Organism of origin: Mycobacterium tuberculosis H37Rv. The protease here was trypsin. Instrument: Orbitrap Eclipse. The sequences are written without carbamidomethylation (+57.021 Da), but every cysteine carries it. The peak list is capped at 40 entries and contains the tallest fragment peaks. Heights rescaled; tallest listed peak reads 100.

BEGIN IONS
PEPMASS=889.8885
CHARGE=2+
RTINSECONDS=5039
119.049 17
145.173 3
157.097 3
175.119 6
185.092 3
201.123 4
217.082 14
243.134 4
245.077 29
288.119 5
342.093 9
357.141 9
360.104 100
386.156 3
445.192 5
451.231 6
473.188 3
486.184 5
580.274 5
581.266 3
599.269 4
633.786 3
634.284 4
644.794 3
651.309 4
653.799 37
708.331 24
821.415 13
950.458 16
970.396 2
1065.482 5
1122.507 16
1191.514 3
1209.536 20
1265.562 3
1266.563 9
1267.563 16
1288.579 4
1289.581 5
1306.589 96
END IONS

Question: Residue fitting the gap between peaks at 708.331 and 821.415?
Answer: Taking the difference yields 113.084, in agreement with leucine or isoleucine (L/I), residue mass 113.084.

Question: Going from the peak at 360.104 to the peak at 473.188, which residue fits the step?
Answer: They sit 113.084 apart, and that matches leucine or isoleucine (L/I) (residue mass 113.084).

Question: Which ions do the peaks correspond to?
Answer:
- 175.12: y1 +R
- 451.23: y3 +FE
- 580.27: y4 +E
- 651.31: y5 +A
- 708.33: y6 +G
- 821.42: y7 +L
- 950.46: y8 +E
- 1065.48: y9 +D
- 1122.51: y10 +G
- 1209.54: y11 +S
- 1306.59: y12 +P
- 653.80: y12^2+
- 245.08: b2 +DE
- 360.10: b3 +D
- 473.19: b4 +L
- 634.28: y5-NH3
- 1288.58: y12-H2O
- 644.79: y12-H2O^2+
- 342.09: b3-H2O
- 217.08: a2
- 445.19: a4
- 157.10: internal PS-CO
- 185.09: internal PS
- 243.13: internal EL
- 357.14: internal PSGD
- 486.18: internal PSGDE
- 599.27: internal PSGDEL
- 1289.58: y12-H2O isotope

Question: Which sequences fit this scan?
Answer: DEDLPSGDELGAEFER
Confidence: 99%

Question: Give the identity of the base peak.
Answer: What appears at m/z 360.104 is b3, namely the first 3 residues (DED), charge 1+.

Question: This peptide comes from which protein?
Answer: Conserved alanine and leucine rich protein (Rv2714, I6YA29), residues 294 to 309.